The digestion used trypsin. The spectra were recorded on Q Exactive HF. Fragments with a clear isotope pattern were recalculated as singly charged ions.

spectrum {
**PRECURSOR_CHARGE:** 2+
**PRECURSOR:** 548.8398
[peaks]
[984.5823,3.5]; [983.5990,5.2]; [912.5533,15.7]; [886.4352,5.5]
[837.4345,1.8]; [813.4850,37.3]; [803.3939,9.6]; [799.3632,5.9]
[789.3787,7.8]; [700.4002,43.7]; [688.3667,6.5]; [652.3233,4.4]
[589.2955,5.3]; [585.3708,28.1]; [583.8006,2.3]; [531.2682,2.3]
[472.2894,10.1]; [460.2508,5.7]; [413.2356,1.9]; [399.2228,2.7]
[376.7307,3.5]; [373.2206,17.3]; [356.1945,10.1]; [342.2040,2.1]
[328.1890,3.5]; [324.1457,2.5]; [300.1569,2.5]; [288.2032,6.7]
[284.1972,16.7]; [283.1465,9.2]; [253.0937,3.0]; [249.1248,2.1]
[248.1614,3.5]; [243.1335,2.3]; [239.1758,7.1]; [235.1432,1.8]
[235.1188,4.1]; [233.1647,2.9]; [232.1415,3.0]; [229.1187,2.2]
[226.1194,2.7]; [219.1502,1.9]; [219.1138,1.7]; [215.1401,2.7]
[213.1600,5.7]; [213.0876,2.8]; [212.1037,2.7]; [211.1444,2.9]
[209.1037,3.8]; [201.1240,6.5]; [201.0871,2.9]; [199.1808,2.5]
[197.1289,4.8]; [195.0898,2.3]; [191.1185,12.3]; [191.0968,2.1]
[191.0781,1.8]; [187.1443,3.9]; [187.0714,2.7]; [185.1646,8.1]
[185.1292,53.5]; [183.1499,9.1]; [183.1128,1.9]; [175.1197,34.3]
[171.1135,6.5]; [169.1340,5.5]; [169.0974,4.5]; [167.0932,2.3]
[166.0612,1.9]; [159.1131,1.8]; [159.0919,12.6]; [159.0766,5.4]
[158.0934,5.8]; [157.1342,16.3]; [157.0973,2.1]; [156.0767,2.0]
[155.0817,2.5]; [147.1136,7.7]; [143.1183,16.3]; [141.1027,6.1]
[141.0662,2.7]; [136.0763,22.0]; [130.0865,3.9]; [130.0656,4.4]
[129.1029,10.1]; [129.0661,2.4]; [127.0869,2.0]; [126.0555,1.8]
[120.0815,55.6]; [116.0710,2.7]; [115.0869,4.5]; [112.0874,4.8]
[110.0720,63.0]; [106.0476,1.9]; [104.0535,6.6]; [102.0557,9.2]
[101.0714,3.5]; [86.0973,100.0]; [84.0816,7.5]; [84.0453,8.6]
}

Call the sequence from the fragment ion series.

Since the precursor at m/z 548.8398 has charge 2+, its neutral mass is 1095.665 Da.

Starting from water plus a proton (19.018), the y series reads from the C-terminus:
y1 175.1197: +156.1019 = R
y3 373.2206: +198.1009 = a gap that fits P + T (order open)
y4 472.2894: +99.0688 = V
y5 585.3708: +113.0814 = L/I
y6 700.4002: +115.0294 = D
y7 813.4850: +113.0848 = L/I
y8 912.5533: +99.0683 = V
y9 983.5990: +71.0457 = A
The last y ion falls 113.07 short of MH+, which corresponds to L/I

The b series is read from the N-terminus and starts from a proton (1.007):
b2 185.1292: +184.1219 = a gap that fits A + L/I (order open)
b3 284.1972: +99.0680 = V

These singly charged ions give only part of the sequence: LAVLDLV<198.1009>R. Leu and Ile weigh the same, so both are written L.

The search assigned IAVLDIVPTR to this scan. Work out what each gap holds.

- PT: calculated 198.100, observed 198.1009
Calculated mass 1095.665 Da; observed 1095.665 Da.

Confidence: confident, 99%
Assignments: immonium L/I (86.0973), b2 (185.1292), y6 (700.4002), y7 (813.4850), y1 (175.1197), y5 (585.3708), y3 (373.2206), b3 (284.1972), a2 (157.1342), int(AV-CO) (143.1183), y8 (912.5533), y4 (472.2894), y3-NH3 (356.1945), int(VL-CO) (185.1646), int(LD-CO) (201.1240), int(AV) (171.1135), y1-NH3 (158.0934), int(VL) (213.1600), int(VP-CO) (169.1340), y9 (983.5990), immonium R-NH3 (112.0874), int(VP) (197.1289), int(VLD) (328.1890), int(AVLD) (399.2228), int(LD) (229.1187), int(LDI) (342.2040)